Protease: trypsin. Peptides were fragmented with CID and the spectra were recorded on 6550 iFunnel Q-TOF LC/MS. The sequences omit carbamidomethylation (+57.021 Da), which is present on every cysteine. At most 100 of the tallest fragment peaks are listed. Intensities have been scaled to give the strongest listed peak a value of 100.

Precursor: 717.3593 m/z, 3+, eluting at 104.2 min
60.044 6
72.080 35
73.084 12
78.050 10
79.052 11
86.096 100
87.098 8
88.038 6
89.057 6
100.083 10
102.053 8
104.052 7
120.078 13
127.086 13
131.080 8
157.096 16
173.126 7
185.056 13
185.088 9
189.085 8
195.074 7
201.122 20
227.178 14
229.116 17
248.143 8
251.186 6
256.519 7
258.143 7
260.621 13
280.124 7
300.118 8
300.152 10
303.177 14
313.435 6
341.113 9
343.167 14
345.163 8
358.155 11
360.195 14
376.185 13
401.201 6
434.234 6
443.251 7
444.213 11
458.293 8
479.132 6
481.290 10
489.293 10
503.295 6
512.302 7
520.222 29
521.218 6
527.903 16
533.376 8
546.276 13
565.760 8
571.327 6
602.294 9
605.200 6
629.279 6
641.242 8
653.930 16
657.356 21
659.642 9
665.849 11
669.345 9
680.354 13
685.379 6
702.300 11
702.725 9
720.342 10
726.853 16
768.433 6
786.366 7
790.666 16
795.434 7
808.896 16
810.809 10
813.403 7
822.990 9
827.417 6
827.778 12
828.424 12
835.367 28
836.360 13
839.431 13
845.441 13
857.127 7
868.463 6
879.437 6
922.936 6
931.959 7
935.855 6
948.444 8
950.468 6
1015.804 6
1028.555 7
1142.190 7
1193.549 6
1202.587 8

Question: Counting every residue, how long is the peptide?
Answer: 19 residues long.

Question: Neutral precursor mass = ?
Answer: Mass (neutral) 2149.056 Da, computed as (m/z − 1.00728) × 3.

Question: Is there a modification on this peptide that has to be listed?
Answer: No, nothing to report.

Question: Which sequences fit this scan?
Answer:
1. ESAPSIIFIDEIDSLCGQR | high

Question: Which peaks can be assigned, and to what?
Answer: 86.10 immonium L/I, 520.22 y4, 835.37 y7, 726.85 y12++, 303.18 y2, 360.20 y3, 343.17 y3-NH3, 845.44 b8, 260.62 y4++, 120.08 immonium F, 376.19 internal FID, 680.35 b7-H2O, 720.34 y6, 948.44 y8, 102.05 a1, 189.09 a2, 1202.59 b11, 931.96 y16++, 827.42 b8-H2O, 60.04 immonium S, 88.04 immonium D

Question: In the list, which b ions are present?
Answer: b8 and b11.

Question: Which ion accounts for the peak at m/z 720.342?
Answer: The peak at m/z 720.342 comes from y6, that is, the last 6 residues (SLCGQR), charge 1+.